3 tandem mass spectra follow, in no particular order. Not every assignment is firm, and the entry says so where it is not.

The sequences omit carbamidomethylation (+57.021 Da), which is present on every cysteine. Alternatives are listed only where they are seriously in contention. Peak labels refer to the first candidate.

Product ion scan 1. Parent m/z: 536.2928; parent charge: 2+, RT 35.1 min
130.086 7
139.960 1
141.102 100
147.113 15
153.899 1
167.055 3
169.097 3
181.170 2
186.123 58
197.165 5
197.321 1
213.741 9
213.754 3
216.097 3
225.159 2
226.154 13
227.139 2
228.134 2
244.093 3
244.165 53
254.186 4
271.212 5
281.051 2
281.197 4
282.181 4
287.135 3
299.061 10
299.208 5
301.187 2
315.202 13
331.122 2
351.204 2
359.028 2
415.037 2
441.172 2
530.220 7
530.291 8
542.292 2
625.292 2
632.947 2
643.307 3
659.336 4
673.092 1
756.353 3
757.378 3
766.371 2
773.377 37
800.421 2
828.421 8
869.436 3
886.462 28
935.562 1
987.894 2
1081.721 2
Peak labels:
147.113: y1 +K
244.165: y2 +P
886.462: y7
186.123: b2 +KG
828.421: b7
130.086: y1-NH3
226.154: y2-H2O
227.139: y2-NH3
869.436: y7-NH3
169.097: b2-NH3
800.421: a7
Peptide: KGQEEKQPK 75%

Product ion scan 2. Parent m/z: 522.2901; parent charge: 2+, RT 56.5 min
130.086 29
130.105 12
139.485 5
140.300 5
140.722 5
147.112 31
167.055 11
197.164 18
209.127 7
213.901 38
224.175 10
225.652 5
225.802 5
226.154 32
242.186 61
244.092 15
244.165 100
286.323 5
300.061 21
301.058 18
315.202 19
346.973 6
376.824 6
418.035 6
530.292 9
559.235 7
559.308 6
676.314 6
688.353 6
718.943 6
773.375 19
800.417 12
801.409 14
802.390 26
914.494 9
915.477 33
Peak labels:
147.112: y1 +K
244.165: y2 +P
802.390: y8
915.477: y9 +L
242.186: b2 +KL
800.417: b8
130.086: y1-NH3
226.154: y2-H2O
224.175: b2-H2O
Peptide: KLTASPSDPK 90%
Precursor mass error: -0.2 ppm
Explained intensity: 54%
Protein match: Putative Polycomb group protein ASXL2 (ASXL2, Q76L83)

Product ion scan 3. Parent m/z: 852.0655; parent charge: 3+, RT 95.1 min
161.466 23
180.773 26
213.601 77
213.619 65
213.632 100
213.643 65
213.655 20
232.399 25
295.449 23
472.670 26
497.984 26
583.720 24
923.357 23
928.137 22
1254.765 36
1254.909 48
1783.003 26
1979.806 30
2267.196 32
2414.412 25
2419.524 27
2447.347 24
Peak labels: nothing assigned
Peptide: no confident match

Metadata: Biological source: Homo sapiens. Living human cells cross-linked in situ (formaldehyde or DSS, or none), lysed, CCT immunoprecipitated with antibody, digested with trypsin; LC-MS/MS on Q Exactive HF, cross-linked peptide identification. Enzyme: trypsin. Tandem mass spectra were obtained on Q Exactive HF by means of HCD fragmentation.